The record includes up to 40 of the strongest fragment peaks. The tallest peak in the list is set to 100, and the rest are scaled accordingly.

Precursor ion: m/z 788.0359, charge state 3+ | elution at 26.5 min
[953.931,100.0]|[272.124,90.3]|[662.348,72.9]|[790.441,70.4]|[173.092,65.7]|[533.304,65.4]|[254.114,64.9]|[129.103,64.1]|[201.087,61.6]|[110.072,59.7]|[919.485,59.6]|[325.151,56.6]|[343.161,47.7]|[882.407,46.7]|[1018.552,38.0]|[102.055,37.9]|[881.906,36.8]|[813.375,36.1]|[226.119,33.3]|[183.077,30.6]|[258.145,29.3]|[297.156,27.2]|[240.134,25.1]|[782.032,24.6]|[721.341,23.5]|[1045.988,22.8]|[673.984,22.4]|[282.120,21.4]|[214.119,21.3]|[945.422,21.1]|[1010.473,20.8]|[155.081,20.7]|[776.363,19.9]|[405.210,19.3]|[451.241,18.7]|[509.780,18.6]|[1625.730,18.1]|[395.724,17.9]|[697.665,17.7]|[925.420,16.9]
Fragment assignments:
ion	m/z
y17(2+)	953.931
b3	272.124
y5	662.348
y6	790.441
a2	173.092
y4	533.304
b3-H2O	254.114
y1-H2O	129.103
b2	201.087
immonium H	110.072
y7	919.485
b4-H2O	325.151
b4	343.161
y15(2+) M+1	882.407
y8	1018.552
a1	102.055
y15(2+)	881.906
y14(2+)	813.375
b2-H2O	183.077
y2-H2O	258.145
p-H2O(3+)	782.032
y20(3+)	721.341
y19(2+)	1045.988
int(GSH)	282.120
int(AAA)	214.119
y17-NH3(2+)	945.422
y18(2+)	1010.473
b9-H2O	776.363
y7-H2O(2+)	451.241
y8(2+)	509.780
y14	1625.730
y6(2+)	395.724
y19(3+)	697.665
y16(2+)	925.420
Putative peptide: EAAALGSHGSC(+57.02)SSEVEKETREK
Certainty: 99%
Modifications: carbamidomethylation on C11
Chemical formula: C94H156N30O39S
Calculated mass: 2361.0867 Da
Matched intensity: 91%
Cleavages seen: 12 of 21
Measured neutral mass: 2361.086 Da

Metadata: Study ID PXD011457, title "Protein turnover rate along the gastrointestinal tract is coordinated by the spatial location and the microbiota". Origin (species): Mus musculus. Epithelial cells were lysed in boiling SDS buffer, digested with LysC by FASP and fractionated by SAX into pH fractions. Mucus samples were prepared by FASP with guanidinium chloride. Analysis was by nanoLC-MS/MS on a Q Exactive. The sample: fraction: SAX fraction pH 11. Fragmentation was carried out by HCD.